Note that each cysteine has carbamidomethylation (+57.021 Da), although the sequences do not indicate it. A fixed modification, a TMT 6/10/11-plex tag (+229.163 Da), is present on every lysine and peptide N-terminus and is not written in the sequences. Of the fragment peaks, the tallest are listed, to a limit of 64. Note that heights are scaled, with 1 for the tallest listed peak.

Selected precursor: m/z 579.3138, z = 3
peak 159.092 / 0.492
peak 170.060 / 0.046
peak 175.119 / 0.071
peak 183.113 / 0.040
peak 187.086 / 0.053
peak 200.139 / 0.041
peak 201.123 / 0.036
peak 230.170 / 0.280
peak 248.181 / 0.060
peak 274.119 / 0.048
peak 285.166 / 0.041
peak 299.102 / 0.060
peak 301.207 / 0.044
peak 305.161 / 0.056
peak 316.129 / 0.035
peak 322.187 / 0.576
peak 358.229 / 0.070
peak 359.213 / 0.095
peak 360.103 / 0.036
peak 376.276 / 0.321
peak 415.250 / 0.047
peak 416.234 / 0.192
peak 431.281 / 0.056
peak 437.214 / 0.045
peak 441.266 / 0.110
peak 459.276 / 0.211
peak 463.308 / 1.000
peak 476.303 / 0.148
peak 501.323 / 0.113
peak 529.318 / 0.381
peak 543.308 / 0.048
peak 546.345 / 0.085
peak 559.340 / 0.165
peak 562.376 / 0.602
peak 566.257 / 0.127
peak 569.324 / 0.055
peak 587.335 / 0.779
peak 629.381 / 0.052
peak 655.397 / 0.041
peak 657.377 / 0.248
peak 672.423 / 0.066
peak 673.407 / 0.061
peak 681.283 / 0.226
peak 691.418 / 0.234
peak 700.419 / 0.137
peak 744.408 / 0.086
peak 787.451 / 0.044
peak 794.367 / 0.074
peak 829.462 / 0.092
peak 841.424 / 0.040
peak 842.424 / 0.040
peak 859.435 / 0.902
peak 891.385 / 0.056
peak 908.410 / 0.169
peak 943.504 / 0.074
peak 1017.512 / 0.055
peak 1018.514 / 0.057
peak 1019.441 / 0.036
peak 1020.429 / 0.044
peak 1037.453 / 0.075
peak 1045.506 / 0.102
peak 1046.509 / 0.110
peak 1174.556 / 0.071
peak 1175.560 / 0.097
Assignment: EGLQSDWEVSK
Estimated confidence: 99%
Alternatives: none found
Molecular formula: C71[13C]8H124N16[15N]2O25
Calculated monoisotopic mass: 1734.9194 Da
Mass error: +0.1 ppm
Backbone bonds with an ion: 10 of 10
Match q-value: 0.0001
Matched peaks:
159.09,imm. W
230.17,cleaved tag
316.13,int. WE
359.21,b1
376.28,y1
416.23,b2
463.31,y2
501.32,a3
529.32,b3
562.38,y3
629.38,a4
657.38,b4
673.41,y4-H2O
691.42,y4
744.41,b5
841.42,b6-H2O
842.42,b6-H2O isotope
859.44,b6
1045.51,b7
1046.51,b7 isotope
1174.56,b8
1175.56,b8 isotope
Another precursor seems to contribute: AGTQIENIDEDFR (3+, m/z 579.63): y1 175.12, y2 322.19, b2 358.23, y3 437.21, b3 459.28, y4 566.26, b4 587.34, y5 681.28, b5 700.42, y6 794.37, b6 829.46, y7 908.41, b7 943.50, y8 1037.45

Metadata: Species sampled: Mus musculus. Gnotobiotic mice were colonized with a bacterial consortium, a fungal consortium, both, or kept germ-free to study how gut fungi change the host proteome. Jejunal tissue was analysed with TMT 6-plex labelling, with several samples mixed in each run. Sample details: material: jejunal tissue. Peptides were produced with trypsin as the protease. Instrument: Orbitrap Fusion Lumos; fragmentation: HCD.